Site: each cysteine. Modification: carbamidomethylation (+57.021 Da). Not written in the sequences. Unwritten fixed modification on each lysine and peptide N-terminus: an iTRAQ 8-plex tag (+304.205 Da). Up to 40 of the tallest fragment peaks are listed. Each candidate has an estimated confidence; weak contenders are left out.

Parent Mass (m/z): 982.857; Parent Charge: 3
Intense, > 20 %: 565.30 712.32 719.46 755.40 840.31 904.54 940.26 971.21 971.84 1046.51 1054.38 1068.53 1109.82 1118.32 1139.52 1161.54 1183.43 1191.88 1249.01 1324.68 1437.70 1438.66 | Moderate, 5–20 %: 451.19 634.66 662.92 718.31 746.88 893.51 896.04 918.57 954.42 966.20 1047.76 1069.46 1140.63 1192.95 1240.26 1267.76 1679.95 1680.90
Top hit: TAQLSLQDYLNQQANNQFNK (confidence 99%)
Molecular formula: C114[13C]14H204N36[15N]2O41
Matched intensity: 80%
Bond coverage: 14 of 19
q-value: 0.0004
Protein: Suppressor protein STM1 (STM1, P39015)
Protein's organism: Saccharomyces cerevisiae
Observed mass: 2945.549 Da
Residues whose order the peaks leave open: T1-L4, S5-L6, N11-Q12
Marked peaks: y1 451.19, y2 565.30, b9++ 662.92, y3 712.32, b4 718.31, b10++ 719.46, y10++ 755.40, y4 840.31, y12++ 893.51, b13++ 904.54, b6 918.57, b14++ 940.26, y5 954.42, b7 1046.51, b16++ 1054.38, y6 1068.53, y6 isotope 1069.46, b17++ 1118.32, y7 1139.52, y7 isotope 1140.63, b8 1161.54, b18++ 1191.88, b19++ 1249.01, y8 1267.76, b9 1324.68, b10 1437.70, b10 isotope 1438.66, b12 1679.95, b12 isotope 1680.90

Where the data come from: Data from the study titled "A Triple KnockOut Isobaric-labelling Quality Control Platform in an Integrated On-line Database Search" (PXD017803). organism=Saccharomyces cerevisiae. Proteolytic enzyme: trypsin. Fragmentation method: CID. Fragment tolerance: 0.5 m/z.